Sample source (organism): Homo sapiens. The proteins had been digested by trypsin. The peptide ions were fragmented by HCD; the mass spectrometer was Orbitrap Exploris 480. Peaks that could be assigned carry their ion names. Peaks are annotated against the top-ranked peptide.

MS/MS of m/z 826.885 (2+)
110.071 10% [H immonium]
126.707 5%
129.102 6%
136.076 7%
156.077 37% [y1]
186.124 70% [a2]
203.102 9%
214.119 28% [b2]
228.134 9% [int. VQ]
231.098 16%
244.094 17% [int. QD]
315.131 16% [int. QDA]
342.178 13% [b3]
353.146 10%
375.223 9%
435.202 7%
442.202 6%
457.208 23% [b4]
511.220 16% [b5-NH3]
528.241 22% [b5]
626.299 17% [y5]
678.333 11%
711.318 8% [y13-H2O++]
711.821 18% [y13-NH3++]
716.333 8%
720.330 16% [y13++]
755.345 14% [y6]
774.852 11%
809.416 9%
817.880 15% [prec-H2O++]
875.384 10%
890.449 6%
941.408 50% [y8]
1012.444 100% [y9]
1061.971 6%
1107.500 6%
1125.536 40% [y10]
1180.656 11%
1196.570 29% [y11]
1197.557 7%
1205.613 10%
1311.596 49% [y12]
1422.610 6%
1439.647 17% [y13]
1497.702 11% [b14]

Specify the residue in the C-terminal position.
The residue is histidine (H).

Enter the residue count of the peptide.
Number of residues: 15.

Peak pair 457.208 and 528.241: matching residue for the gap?
The gap amounts to 71.033; the matching residue is alanine (A) at residue mass 71.037.

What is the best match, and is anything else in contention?
1. NVQDAIADAEQRGEH [very strong, 99%]

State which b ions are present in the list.
b2, b3, b4, b5 and b14.

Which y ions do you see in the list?
y1, y5, y6, y8, y9, y10, y11, y12 and y13.

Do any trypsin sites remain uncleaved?
1, on the C-terminal side of R12.

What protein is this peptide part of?
Keratin, type II cytoskeletal 2 epidermal (KRT2, P35908), residues 419 to 433.